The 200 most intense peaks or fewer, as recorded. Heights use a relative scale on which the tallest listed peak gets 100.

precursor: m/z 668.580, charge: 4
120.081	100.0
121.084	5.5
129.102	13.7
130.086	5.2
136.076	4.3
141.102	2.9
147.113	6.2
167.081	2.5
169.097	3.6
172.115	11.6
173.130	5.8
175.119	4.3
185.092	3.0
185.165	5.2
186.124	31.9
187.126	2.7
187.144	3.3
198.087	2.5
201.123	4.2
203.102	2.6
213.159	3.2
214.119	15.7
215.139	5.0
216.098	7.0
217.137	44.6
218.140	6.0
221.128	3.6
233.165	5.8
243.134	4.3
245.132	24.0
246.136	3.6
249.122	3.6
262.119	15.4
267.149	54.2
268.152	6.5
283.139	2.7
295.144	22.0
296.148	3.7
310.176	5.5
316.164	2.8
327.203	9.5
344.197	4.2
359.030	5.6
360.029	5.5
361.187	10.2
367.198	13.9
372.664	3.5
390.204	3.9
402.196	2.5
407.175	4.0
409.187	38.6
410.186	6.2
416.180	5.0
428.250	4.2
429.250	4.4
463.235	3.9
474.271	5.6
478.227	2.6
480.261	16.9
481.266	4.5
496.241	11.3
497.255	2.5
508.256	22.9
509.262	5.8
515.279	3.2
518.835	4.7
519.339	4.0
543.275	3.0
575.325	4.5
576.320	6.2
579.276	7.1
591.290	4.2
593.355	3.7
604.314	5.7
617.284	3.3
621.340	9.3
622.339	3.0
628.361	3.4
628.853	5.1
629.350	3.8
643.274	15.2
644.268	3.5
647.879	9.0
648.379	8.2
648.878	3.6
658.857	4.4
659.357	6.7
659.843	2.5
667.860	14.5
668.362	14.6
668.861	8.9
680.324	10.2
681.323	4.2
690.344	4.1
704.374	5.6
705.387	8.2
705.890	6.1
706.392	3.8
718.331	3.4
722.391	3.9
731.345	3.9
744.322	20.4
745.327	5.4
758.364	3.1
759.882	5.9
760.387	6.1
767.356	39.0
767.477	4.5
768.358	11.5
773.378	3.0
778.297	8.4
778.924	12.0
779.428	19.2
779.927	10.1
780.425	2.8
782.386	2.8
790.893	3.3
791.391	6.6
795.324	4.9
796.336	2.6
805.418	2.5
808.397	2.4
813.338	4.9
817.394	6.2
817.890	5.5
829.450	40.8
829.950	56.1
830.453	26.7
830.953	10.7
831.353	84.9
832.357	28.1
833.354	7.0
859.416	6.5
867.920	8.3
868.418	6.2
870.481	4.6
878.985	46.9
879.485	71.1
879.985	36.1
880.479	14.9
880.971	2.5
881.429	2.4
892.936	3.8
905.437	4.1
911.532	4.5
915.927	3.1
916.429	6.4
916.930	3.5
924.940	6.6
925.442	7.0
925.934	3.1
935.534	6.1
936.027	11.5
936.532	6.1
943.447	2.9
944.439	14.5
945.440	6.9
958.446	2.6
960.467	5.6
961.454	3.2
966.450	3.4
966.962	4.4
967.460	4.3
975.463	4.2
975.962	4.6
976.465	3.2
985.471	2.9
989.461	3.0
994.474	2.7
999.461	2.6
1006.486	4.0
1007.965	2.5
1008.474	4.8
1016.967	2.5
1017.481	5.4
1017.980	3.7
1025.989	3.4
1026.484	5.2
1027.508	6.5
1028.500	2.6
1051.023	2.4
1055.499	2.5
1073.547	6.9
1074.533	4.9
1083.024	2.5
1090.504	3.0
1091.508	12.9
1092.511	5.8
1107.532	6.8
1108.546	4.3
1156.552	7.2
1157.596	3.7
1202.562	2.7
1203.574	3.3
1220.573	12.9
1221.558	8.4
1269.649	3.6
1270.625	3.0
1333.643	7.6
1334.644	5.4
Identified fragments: 120.081 [immonium F] | 831.353 [y(7)] | 267.149 [a(2)] | 767.356 [y(7)-CH4SO] | 409.187 [b(3)] | 186.124 [internal GK] | 832.357 [y(7) M+1] | 508.256 [b(4)] | 295.144 [b(2)] | 744.322 [y(6)] | 480.261 [a(4)] | 214.119 [internal NV] | 262.119 [internal FN] | 643.274 [y(5)] | 944.439 [y(8)] | 367.198 [y(3)] | 129.102 [y(1)-H2O] | 1091.508 [y(9)] | 768.358 [y(7)-CH4SO M+1] | 496.241 [y(4)] | 361.187 [internal FNV] | 680.324 [y(6)-CH4SO] | 327.203 [internal NVL] | 621.340 [b(5)] | 867.920 [y(15)²⁺] | 1333.643 [y(11)] | 1156.552 [y(10)-CH4SO] | 579.276 [y(5)-CH4SO] | 833.354 [y(7) M+2] | 925.442 [y(16)²⁺ M+1] | 216.098 [internal TN] | 945.440 [y(8) M+1] | 924.940 [y(16)²⁺] | 268.152 [a(2) M+1] | 1027.508 [y(9)-CH4SO] | 916.429 [y(16)-NH3²⁺] | 147.113 [y(1)] | 868.418 [y(15)²⁺ M+1] | 410.186 [b(3) M+1] | 817.394 [y(14)²⁺] | 760.387 [y(13)²⁺ M+1] | 759.882 [y(13)²⁺] | 1092.511 [y(9) M+1] | 173.130 [internal IS-CO] | 509.262 [b(4) M+1] | 604.314 [b(5)-NH3] | 474.271 [internal FNVL] | 704.374 [b(6)-H2O] | 310.176 [y(2)] | 817.890 [y(14)²⁺ M+1] | 121.084 [immonium F M+1] | 1017.481 [y(18)-NH3²⁺] | 1334.644 [y(11) M+1] | 745.327 [y(6) M+1] | 185.165 [internal VL-CO] | 1026.484 [y(18)²⁺ M+1] | 130.086 [y(1)-NH3] | 416.180 [y(7)²⁺] | 215.139 [internal LT] | 975.962 [y(17)²⁺ M+1] | 481.266 [a(4) M+1] | 136.076 [immonium Y] | 243.134 [internal IE] | 201.123 [internal IS] | 428.250 [internal NVLT] | 975.463 [y(17)²⁺] | 681.323 [y(6)-CH4SO M+1] | 407.175 [y(7)-H2O²⁺] | 722.391 [b(6)] | 390.204 [internal IEF] | 892.936 [y(16)-CH4SO²⁺] | 1017.980 [y(18)-NH3²⁺ M+1] | 296.148 [b(2) M+1] | 372.664 [y(6)²⁺] | 916.930 [y(16)-NH3²⁺ M+1] | 1025.989 [y(18)²⁺] | 966.450 [y(17)-H2O²⁺] | 187.144 [internal LT-CO] | 213.159 [internal VL] | 976.465 [y(17)²⁺ M+2] | 915.927 [y(16)-H2O²⁺] | 622.339 [b(5) M+1] | 185.092 [internal TT-H2O] | 782.386 [b(14)-NH3²⁺] | 187.126 [internal GK M+1] | 203.102 [internal TT] | 478.227 [y(4)-H2O] | 198.087 [internal TN-H2O] | 805.418 [b(7)-H2O] | 402.196 [internal TDGK]
Sequences that fit: {"FFNVLTTNTDGKIEFISTM[Oxidation]EGYK": "near certain, 99%"}
Bonds covered: 19 of 22
Protein match: Gamma-glutamyl hydrolase (GGH, Q92820)
Residues: 213-235
Taxon: Homo sapiens
Neutral mass: 2670.291 Da

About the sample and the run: Source species: Homo sapiens. Enzyme used for proteolysis: trypsin. Fragmentation method: HCD.